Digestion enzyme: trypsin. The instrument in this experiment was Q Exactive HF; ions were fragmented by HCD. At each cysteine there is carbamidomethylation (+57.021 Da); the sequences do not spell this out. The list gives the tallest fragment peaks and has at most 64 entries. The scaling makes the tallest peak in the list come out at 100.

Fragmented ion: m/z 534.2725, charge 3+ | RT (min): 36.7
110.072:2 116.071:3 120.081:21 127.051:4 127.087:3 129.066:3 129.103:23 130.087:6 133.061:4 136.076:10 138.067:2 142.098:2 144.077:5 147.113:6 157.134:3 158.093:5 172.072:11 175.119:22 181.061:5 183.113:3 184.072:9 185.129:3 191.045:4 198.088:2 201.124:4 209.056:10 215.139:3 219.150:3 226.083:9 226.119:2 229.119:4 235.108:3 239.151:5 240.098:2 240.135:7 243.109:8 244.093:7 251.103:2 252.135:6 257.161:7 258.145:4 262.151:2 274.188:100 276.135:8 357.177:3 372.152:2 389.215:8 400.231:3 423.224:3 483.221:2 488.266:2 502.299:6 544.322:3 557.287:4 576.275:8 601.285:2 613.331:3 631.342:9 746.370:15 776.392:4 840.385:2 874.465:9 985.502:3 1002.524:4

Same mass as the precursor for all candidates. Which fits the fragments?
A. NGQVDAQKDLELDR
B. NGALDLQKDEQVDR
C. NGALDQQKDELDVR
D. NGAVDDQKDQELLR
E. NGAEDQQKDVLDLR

Candidate C: NGALDQQKDELDVR. How many b and y ions does each candidate match? 2 for A, 4 for B, 10 for C, 3 for D and 4 for E.

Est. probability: 99%
Matched peaks:
175.119  y1
274.188  y2
389.215  y3
502.299  y4
631.342  y5
746.370  y6
874.465  y7
1002.524  y8
172.072  b2
243.109  b3
158.093  y1-17
257.161  y2-17
613.331  y5-18
985.502  y8-17
557.287  y9-17(2+)
226.083  b3-17
144.077  a2
129.066  int GA
157.134  int AL-28
185.129  int AL
201.124  int LD-28
229.119  int LD
244.093  int DQ
357.177  int LDQ
372.152  int DQQ